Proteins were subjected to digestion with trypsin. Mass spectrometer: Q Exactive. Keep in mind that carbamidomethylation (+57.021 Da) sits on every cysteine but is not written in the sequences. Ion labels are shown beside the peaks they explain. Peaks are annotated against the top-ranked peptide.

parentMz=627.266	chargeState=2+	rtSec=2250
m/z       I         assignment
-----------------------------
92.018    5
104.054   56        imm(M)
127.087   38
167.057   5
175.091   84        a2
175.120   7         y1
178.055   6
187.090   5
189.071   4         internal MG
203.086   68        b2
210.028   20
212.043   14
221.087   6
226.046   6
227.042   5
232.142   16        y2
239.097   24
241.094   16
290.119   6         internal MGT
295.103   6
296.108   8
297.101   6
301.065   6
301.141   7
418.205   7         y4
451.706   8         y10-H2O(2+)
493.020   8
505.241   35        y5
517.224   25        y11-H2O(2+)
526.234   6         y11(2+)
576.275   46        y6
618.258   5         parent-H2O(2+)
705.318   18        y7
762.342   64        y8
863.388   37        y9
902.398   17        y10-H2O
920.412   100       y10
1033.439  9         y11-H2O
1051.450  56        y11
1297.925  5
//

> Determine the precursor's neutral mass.
Using (m/z − 1.00728) × 2, the mass is 1252.517 Da.

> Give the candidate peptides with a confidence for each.
1. AMMGTGEASGEGR | near certain, 99%

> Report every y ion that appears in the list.
y1, y2, y4, y5, y6, y7, y8, y9, y10 and y11.

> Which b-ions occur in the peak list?
b2.